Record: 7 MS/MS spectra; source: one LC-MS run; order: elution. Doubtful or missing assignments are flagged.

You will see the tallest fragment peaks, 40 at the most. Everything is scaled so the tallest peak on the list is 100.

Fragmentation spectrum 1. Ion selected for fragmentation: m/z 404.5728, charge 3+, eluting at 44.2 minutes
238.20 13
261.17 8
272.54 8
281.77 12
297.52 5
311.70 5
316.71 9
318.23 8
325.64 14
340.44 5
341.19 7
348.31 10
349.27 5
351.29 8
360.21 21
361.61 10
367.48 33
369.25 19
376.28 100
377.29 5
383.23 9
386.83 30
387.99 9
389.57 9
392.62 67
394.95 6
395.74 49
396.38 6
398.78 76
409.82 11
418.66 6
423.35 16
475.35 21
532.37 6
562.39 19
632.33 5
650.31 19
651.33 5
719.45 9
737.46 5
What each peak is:
281.77 y3++
325.64 b4++ or y4++
376.28 y1
377.29 y1 13C
398.78 prec-H2O+++
418.66 b6++
562.39 y3
650.31 b4
651.33 b4 13C
Possible peptides:
#1 [TMT6plex]-YGISGEK[TMT6plex]: moderate, 75%
#2 [TMT6plex]-ETGYGVK[TMT6plex]: very weak, 10%
The fragments do not clearly separate these candidates.
Observed mass: 1210.697 Da

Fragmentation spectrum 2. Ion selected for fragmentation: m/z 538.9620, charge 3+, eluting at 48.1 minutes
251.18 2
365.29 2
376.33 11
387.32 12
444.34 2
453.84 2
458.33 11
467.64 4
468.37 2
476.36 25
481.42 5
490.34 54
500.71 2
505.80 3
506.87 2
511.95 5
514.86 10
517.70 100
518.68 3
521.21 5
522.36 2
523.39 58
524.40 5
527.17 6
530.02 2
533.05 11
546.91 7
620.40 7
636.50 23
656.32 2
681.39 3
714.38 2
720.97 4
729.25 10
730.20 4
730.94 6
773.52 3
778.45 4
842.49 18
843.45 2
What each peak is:
365.29 a1
376.33 y1
387.32 y4++
490.34 b6++
523.39 y2
524.40 y2 13C
533.05 prec-H2O+++
546.91 b7++
620.40 b8++
636.50 y3
714.38 b4
773.52 y4
842.49 b5
843.45 b5 13C
Possible peptides:
#1 [TMT6plex]-YM[Oxidation]SSQHLFK[TMT6plex]: very strong, 99%
Error: +0.0 ppm
Bond coverage: 5 of 8
Observed mass: 1613.864 Da

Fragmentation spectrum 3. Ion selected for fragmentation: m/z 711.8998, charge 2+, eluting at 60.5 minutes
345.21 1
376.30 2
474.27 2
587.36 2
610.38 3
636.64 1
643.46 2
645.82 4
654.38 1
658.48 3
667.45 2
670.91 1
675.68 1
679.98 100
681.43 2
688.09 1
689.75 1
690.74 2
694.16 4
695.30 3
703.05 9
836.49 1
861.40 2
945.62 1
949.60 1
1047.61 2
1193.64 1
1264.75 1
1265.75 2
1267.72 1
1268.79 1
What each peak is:
376.30 y1
474.27 b2
703.05 prec-H2O++
Possible peptides:
#1 [TMT6plex]-DEIEAM[Oxidation]IK[TMT6plex]: strong, 85%
Error: +0.6 ppm
Bond coverage: 2 of 7
Observed mass: 1421.785 Da

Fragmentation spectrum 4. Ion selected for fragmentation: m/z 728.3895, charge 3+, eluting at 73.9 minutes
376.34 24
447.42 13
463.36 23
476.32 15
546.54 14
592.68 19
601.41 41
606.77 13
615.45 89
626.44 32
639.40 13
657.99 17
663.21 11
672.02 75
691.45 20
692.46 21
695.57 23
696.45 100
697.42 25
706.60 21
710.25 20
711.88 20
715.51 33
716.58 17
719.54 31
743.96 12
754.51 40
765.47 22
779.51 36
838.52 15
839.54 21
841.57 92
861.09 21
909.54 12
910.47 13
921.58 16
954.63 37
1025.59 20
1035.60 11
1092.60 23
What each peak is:
376.34 y1
463.36 y2
546.54 y8++
615.45 b10++
626.44 y3
672.02 b11++
697.42 y4
706.60 b12-H2O++
710.25 y12++
715.51 b12++
743.96 b13++
754.51 y5
765.47 b5
779.51 b14++
841.57 y6
861.09 b15++
921.58 b7
954.63 y7
1035.60 b8
1092.60 b9
Possible peptides:
#1 [TMT6plex]-GDYSIGVNGHLSGAYSK[TMT6plex]: very strong, 99%
Error: +1.9 ppm
Bond coverage: 11 of 16
Observed mass: 2182.147 Da

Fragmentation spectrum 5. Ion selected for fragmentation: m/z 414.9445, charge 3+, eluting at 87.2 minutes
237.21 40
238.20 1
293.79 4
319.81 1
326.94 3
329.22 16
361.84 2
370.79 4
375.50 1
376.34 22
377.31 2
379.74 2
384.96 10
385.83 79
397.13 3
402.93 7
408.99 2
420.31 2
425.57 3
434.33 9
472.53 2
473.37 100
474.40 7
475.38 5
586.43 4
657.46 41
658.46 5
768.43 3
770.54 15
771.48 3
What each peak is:
237.21 y2++
293.79 y3++
329.22 b1
376.34 y1
377.31 y1 13C
385.83 b5++
434.33 b6++
473.37 y2
474.40 y2 13C
586.43 y3
657.46 b4
658.46 b4 13C
770.54 b5
771.48 b5 13C
Possible peptides:
#1 [TMT6plex]-VIQSLPK[TMT6plex]: weak, 45%
#2 [TMT6plex]-VSAVALPK[TMT6plex]: very weak, 25%
The fragments do not clearly separate these candidates.
Observed mass: 1241.812 Da

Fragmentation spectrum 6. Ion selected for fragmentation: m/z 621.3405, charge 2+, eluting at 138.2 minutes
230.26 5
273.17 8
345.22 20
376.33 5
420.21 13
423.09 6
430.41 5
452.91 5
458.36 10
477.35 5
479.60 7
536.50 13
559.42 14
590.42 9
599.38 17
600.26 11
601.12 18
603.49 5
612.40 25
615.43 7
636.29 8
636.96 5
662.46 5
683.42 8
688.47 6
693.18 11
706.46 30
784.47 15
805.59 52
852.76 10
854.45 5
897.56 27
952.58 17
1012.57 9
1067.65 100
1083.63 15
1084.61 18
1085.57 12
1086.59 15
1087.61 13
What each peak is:
273.17 y2-NH3
345.22 b1
420.21 y3-NH3
430.41 a2
458.36 b2
536.50 y4
559.42 b3
612.40 prec-H2O++
683.42 y5
688.47 b4-H2O
706.46 b4
784.47 y6
805.59 b5
897.56 y7
952.58 b6
1067.65 b7
Possible peptides:
#1 [TMT6plex]-DLTFVFDR: very strong, 99%
Error: +0.8 ppm
Bond coverage: 7 of 7
Observed mass: 1240.666 Da

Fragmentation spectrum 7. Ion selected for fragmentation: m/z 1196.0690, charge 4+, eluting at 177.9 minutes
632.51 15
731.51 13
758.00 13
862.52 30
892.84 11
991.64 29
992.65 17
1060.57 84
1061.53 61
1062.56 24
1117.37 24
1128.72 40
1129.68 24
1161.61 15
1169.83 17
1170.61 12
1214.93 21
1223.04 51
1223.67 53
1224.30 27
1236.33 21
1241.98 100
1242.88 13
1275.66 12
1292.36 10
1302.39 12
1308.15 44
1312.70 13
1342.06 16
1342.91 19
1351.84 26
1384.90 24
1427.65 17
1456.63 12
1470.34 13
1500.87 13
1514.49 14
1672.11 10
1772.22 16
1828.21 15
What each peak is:
632.51 y3
731.51 y4
758.00 b11++
862.52 y5
892.84 y13++
991.64 y6
992.65 y6 13C
1060.57 b7
1061.53 b7 13C
1117.37 y17++
1128.72 y7
1129.68 y7 13C
1169.83 b18++
1223.04 y19++
1312.70 y9
1342.06 y21++
1351.84 b22-H2O++
Possible peptides:
#1 [TMT6plex]-NLNMENDPNNEEIDEVTHPNGNYDTELQALHEMVQQK[TMT6plex]: strong, 90%
Error: +1.7 ppm
Bond coverage: 12 of 36
Observed mass: 4780.247 Da

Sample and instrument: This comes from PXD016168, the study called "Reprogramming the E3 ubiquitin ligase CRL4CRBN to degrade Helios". The sample was sourced from Homo sapiens. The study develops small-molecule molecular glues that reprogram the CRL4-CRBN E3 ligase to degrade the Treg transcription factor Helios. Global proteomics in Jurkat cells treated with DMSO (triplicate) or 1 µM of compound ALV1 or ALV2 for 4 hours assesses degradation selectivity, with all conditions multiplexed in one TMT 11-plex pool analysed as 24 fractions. Experimental condition: run type: fraction series; strain: Jurkat; material: cells; health: T-cell acute lymphoblastic leukemia cell line; time: 4 hours; tmt channels: vehicle (DMSO) x3, ALV1 1 µM, ALV2 1 µM; fraction: 15. Digestion was done with trypsin. The fragmentation method was CID, and the measurements were made on Orbitrap Fusion Lumos. MS2 resolution: low (0.5 m/z tolerance).